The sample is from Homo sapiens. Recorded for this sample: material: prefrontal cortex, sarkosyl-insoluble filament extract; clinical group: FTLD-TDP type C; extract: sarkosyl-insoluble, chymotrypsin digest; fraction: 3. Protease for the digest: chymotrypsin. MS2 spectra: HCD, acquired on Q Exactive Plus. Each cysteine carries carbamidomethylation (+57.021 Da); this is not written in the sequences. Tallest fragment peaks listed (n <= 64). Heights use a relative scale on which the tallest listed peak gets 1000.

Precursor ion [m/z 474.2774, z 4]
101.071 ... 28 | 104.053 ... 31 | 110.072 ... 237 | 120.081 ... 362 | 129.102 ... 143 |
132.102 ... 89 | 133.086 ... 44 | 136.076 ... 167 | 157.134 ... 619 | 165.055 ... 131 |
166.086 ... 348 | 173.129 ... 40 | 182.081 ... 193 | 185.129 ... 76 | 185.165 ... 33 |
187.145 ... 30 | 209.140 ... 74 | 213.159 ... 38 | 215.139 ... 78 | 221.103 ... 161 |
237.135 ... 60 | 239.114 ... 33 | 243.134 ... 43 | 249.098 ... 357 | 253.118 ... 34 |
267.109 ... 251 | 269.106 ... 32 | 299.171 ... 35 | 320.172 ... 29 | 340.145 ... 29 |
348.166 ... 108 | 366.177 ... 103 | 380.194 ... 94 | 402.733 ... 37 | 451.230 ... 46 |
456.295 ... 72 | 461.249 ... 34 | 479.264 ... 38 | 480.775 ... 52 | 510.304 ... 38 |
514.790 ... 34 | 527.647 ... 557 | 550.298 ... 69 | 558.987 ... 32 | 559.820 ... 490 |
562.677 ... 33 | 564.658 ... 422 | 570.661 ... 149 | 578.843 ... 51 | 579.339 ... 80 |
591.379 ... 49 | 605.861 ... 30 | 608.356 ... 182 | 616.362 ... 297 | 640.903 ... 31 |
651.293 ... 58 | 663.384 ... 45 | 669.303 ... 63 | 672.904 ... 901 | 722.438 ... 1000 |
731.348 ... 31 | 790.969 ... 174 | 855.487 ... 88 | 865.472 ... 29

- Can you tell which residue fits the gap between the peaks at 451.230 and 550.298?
  Peak-to-peak difference 99.068; matches valine (V), residue mass 99.068.

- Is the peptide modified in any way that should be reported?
  None.

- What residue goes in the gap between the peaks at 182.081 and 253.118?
  A difference of 71.037 is observed; it matches alanine (A), residue mass 71.037.

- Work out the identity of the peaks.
  182.081 y1+, 253.118 y2+, 865.472 y7+, 559.820 y9++, 616.362 y10++, 672.904 y11++, 722.438 y12++, 790.969 y13++, 527.647 y13+++, 855.487 y14++, 570.661 y14+++, 608.356 y15+++, 185.129 b2+, 451.230 b4+, 550.298 b5+, 663.384 b6+, 510.304 b13+++, 157.134 a2+, 185.165 int(VI-CO), 187.145 int(TL-CO), 209.140 int(HV-CO), 213.159 int(VI), 215.139 int(TL), 237.135 int(HV), 239.114 int(EH-CO), 243.134 int(IE), 249.098 int(EH-H2O), 267.109 int(EH), 348.166 int(EHV-H2O), 366.177 int(EHV), 380.194 int(IEH), 479.264 int(IEHV), 110.072 H immonium, 136.076 Y immonium

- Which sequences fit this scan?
  AIEHVIIPRIERTLAY
Match probability: 99%
Other contenders: nothing close